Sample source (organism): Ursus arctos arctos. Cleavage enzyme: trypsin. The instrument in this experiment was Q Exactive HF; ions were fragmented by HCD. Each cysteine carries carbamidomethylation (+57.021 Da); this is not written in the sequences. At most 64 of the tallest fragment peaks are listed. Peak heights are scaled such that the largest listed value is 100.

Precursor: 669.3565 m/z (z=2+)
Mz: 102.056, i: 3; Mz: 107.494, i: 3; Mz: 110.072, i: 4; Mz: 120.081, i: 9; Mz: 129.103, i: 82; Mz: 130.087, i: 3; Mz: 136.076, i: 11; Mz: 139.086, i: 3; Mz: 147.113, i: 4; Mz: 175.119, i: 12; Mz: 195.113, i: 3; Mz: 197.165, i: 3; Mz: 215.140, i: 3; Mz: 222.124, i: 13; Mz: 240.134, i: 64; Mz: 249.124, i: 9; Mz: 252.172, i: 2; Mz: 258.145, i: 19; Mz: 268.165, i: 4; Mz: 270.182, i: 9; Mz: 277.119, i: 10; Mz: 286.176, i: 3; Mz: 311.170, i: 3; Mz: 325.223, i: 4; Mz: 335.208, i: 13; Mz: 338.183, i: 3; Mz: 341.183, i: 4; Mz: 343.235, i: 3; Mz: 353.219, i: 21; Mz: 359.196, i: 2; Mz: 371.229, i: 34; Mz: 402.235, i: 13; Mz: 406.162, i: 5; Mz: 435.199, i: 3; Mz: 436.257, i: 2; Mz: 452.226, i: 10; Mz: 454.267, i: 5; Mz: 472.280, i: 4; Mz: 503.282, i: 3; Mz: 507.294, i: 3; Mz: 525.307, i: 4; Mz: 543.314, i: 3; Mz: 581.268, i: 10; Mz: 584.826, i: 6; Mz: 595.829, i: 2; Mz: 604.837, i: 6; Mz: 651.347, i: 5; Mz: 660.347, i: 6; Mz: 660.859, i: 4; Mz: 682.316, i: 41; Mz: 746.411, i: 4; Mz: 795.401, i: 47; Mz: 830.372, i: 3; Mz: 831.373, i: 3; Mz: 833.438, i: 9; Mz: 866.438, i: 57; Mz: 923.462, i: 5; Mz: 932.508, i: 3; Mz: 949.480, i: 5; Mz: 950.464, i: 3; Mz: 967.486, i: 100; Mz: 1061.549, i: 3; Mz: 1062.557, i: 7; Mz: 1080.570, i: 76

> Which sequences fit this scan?
EKLTALTENYR
ID confidence: high, 99%

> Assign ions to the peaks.
175.119: y_1 | 338.183: y_2 | 452.226: y_3 | 581.268: y_4 | 682.316: y_5 | 795.401: y_6 | 866.438: y_7 | 967.486: y_8 | 1080.570: y_9 | 604.837: y_10 2+ | 258.145: b_2 | 371.229: b_3 | 472.280: b_4 | 543.314: b_5 | 435.199: y_3-NH3 | 949.480: y_8-H2O | 950.464: y_8-NH3 | 1062.557: y_9-H2O | 595.829: y_10-H2O 2+ | 240.134: b_2-H2O | 353.219: b_3-H2O | 454.267: b_4-H2O | 525.307: b_5-H2O | 102.056: a_1 | 343.235: a_3 | 660.347: precursor-H2O 2+ | 215.140: int LT | 268.165: int LTA-H2O | 286.176: int LTA | 136.076: imm. Y
Further peaks fit a co-eluting peptide: FEEVSGSVTPGTK, charge 2, m/z 669.33; its peaks: 147.113: y_1 | 277.119: b_2 | 402.235: y_4 | 406.162: b_3 | 503.282: y_5 | 833.438: y_9 | 932.508: y_10 | 1061.549: y_11